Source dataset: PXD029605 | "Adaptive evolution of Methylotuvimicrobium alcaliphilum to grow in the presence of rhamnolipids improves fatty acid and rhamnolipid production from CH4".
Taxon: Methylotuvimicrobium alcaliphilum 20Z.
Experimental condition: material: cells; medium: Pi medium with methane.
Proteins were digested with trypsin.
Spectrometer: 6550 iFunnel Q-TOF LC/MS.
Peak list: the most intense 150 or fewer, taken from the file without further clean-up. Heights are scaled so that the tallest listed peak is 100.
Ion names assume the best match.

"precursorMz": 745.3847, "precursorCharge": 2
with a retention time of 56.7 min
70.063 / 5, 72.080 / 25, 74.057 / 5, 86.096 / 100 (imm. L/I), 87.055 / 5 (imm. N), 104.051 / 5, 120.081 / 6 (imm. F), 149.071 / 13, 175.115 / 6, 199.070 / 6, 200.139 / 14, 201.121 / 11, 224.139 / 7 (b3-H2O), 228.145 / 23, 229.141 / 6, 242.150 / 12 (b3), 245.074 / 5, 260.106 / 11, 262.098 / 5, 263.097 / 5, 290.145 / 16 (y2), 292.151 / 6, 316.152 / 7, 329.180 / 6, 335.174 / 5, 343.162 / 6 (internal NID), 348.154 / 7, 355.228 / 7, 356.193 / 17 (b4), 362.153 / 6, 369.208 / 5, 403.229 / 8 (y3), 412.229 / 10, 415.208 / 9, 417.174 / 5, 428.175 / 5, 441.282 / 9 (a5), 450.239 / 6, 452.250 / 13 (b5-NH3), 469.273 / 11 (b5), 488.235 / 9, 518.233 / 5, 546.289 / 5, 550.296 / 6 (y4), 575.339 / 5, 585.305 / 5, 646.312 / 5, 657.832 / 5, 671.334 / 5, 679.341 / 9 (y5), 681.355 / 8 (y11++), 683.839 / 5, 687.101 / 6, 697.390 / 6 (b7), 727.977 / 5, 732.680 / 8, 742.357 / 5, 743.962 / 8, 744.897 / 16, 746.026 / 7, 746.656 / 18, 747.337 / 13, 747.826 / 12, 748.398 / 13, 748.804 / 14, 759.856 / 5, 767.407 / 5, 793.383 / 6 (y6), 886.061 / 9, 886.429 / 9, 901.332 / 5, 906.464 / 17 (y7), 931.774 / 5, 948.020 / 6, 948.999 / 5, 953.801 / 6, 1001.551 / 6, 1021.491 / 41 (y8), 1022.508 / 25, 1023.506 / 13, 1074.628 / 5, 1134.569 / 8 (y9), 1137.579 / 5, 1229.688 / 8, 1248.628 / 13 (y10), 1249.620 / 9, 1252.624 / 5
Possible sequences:
- GAINIDLNEFIDR 0.99
PTMs: none
Monoisotopic mass: 1488.7573 Da
Explained intensity: 38%
Backbone bonds with an ion: 10 of 12
Source protein: 3-oxoacyl-[acyl-carrier-protein] synthase 1 (fabB, G4SXZ7)
Protein's organism: Methylotuvimicrobium alcaliphilum
Stretches of unproven order: G1-A2, D12-R13